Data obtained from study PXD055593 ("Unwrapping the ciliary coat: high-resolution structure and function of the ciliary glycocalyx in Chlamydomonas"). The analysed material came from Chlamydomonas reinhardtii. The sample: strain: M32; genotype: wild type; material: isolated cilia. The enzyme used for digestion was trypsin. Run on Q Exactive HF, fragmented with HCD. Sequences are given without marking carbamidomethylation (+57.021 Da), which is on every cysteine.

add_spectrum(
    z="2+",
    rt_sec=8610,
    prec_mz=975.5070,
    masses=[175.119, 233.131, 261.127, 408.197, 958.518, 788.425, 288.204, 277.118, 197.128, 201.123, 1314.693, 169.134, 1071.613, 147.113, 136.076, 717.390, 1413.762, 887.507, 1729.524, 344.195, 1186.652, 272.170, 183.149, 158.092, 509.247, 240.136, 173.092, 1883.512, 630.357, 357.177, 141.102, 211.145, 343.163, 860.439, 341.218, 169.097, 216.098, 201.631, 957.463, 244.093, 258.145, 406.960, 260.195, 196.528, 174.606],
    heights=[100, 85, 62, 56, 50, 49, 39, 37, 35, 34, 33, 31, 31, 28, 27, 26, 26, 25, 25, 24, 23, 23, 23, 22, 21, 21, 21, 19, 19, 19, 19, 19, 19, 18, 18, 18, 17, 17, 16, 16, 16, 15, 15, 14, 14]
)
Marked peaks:
175.12,y1 +R
630.36,y6
717.39,y7 +S
788.43,y8 +A
887.51,y9 +V
958.52,y10 +A
1071.61,y11 +L
1186.65,y12 +D
1314.69,y13 +Q
1413.76,y14 +V
261.13,b2 +M[Oxidation]L
408.20,b3 +F
158.09,y1-NH3
344.20,y3-NH3
197.13,b2-CH4SO
233.13,a2
141.10,internal PA-CO
169.10,internal PA
173.09,internal AT
201.12,internal TV
216.10,internal QD-CO
240.14,internal VAS-H2O
244.09,internal QD
258.15,internal VAS
277.12,internal FE
343.16,internal VQD
357.18,internal EVQ
Peptide call: M[Oxidation]LFEVQDLAVASPATVSR
Posterior probability: 0.50
Could also be: M[Oxidation]IFEVQDLAVASPATVSR, 0.50
I/L variants: identical fragment masses.
Measured neutral mass: 1948.999 Da